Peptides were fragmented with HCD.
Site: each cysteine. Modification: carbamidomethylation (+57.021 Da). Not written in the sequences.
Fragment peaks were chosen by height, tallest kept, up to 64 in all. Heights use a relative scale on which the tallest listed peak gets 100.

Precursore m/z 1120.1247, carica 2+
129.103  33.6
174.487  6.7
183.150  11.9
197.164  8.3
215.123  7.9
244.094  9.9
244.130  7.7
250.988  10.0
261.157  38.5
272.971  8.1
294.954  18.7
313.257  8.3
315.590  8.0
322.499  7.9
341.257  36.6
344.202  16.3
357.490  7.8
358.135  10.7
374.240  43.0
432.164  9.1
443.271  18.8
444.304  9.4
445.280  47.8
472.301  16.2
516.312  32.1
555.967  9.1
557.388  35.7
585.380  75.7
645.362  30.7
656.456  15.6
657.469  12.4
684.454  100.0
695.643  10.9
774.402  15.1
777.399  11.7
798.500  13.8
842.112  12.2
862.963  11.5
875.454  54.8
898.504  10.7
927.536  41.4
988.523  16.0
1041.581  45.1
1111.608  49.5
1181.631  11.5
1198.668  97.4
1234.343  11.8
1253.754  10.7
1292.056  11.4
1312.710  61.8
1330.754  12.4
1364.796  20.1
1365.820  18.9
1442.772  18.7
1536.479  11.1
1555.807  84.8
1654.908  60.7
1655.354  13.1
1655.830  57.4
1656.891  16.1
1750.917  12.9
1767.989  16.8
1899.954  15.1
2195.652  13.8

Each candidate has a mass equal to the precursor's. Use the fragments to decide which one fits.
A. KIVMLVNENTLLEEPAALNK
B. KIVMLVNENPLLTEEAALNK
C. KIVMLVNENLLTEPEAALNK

KIVMLVNENPLLTEEAALNK, labeled B.

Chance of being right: 0.99
Annotation: y2 261.157; y3 374.240; y4 445.280; y5 516.312; y6 645.362; y7 774.402; y8 875.454; y9 988.523; y11 1198.668; y12 1312.710; y14 1555.807; b3 341.257; b4 472.301; b5 585.380; b6 684.454; b7 798.500; b8 927.536; b9 1041.581; b12 1364.796; y1-H2O 129.103; y2-NH3 244.130; y11-NH3 1181.631; y16-NH3 1750.917; a3 313.257; a4 444.304; a5 557.388; a6 656.456; prec-NH3++ 1111.608; NE internal 244.094; IVM internal 344.202; NEN internal 358.135; VMLV internal 443.271